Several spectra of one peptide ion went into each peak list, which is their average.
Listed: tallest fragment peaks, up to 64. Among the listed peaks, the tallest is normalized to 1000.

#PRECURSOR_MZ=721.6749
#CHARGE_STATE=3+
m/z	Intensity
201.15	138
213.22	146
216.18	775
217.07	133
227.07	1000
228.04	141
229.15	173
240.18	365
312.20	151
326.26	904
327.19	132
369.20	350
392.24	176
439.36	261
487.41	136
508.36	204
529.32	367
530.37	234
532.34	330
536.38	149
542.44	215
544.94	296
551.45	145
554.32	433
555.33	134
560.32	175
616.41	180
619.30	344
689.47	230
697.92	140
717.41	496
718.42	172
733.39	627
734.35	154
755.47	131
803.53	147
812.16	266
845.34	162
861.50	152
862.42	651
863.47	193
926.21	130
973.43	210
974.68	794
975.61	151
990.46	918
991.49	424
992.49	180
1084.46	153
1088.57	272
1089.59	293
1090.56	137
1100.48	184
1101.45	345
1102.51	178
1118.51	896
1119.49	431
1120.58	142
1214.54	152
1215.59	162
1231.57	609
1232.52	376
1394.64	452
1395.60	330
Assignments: 216.18 [b(2)]; 312.20 [y(2)]; 369.20 [y(3)]; 532.34 [y(4)]; 616.41 [y(10)^2+]; 619.30 [y(5)]; 697.92 [y(11)^2+]; 733.39 [y(6)]; 734.35 [y(6) 13C]; 755.47 [y(12)^2+]; 812.16 [y(13)^2+]; 845.34 [y(7)-17]; 861.50 [y(14)^2+]; 862.42 [y(7)]; 863.47 [y(7) 13C]; 973.43 [y(8)-17]; 974.68 [y(16)^2+]; 990.46 [y(8)]; 991.49 [y(8) 13C]; 1100.48 [y(9)-18]; 1118.51 [y(9)]; 1119.49 [y(9) 13C]; 1214.54 [y(10)-17]; 1231.57 [y(10)]; 1232.52 [y(10) 13C]; 1394.64 [y(11)]; 1395.60 [y(11) 13C]
Interpretation: SQPEVLDYLQQENSYGHR - 0.99
Modifications: none
Bonds covered: 14 of 17
From protein: Protease 2 (ptrB, P24555)
Species: Escherichia coli
Residues the ladder does not order: S1-Q2, P3-E4, H17-R18

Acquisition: Sample from Escherichia coli. Fragmentation mode: HCD. Fragments were measured at unit resolution, so match them within 0.5 m/z.